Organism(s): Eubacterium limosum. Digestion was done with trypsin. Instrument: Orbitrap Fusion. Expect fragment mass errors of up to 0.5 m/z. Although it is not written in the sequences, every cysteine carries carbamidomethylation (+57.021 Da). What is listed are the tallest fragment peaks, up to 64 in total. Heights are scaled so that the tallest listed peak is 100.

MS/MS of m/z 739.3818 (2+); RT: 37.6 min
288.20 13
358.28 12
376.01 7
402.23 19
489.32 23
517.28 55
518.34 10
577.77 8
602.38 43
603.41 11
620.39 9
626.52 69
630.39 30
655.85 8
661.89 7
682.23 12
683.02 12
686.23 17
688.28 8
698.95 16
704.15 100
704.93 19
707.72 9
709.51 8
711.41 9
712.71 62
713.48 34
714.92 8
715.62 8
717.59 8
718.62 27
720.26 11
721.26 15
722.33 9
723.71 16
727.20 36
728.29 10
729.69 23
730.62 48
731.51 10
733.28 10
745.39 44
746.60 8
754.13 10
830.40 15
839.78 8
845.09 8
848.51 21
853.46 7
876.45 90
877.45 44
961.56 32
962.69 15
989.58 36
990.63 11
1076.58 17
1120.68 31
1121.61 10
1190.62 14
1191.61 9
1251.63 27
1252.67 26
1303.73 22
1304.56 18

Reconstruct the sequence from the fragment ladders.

Taking the precursor at m/z 739.3818 with its charge of 2+, we get a neutral mass of 1476.749 Da.

The y ions, taken from the C-terminus, build up from water plus a proton (19.018):
y2 288.20: +269.18 = a gap (could be L/I + R, in either order)
y3 402.23: +114.03 = N
y4 517.28: +115.05 = D
y5 630.39: +113.11 = L/I
y6 745.39: +115.00 = D
y7 876.45: +131.06 = M
y8 989.58: +113.13 = L/I
y9 1120.68: +131.10 = M
y10 1251.63: +130.95 = M
Remainder from the last y ion to MH+: 226.13 = a gap (could be E + P, or L/I + L/I, in either order)

b ions, from the N-terminus, starting at a proton (1.007):
b? 358.28: +357.27 = a gap, not read here
b? 489.32: +131.04 = M
b? 602.38: +113.06 = L/I
b? 733.28: +130.90 = M
b? 848.51: +115.23 = D
b? 961.56: +113.05 = L/I
b? 1076.58: +115.02 = D
b? 1190.62: +114.04 = N
b? 1303.73: +113.11 = L/I
Remaining mass between the last b ion and MH+ - H2O: 156.02 = R

Combined: <226.13>MMLMDLDNLR. These steps give only the mass of each gap. L is written for L/I.

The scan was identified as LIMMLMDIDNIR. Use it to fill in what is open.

LI weighs 226.168, for the gap of 226.13.
Whole peptide: calculated 1476.750 Da, measured 1476.749.

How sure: high
Peak assignments: 876.45 (y7), 626.52 (y10²⁺), 517.28 (y4), 730.62 (p-H2O²⁺), 877.45 (y7 M+1), 745.39 (y6), 602.38 (b5), 989.58 (y8), 961.56 (b8), 1120.68 (y9), 630.39 (y5), 1251.63 (y10), 1252.67 (y10 M+1), 489.32 (b4), 1303.73 (b11), 848.51 (b7), 402.23 (y3), 1304.56 (b11 M+1), 1076.58 (b9), 962.69 (b8 M+1), 830.40 (b7-H2O), 1190.62 (b10), 288.20 (y2), 358.28 (b3), 603.41 (b5 M+1), 990.63 (y8 M+1), 518.34 (y4 M+1), 1121.61 (y9 M+1), 733.28 (b6), 1191.61 (b10 M+1)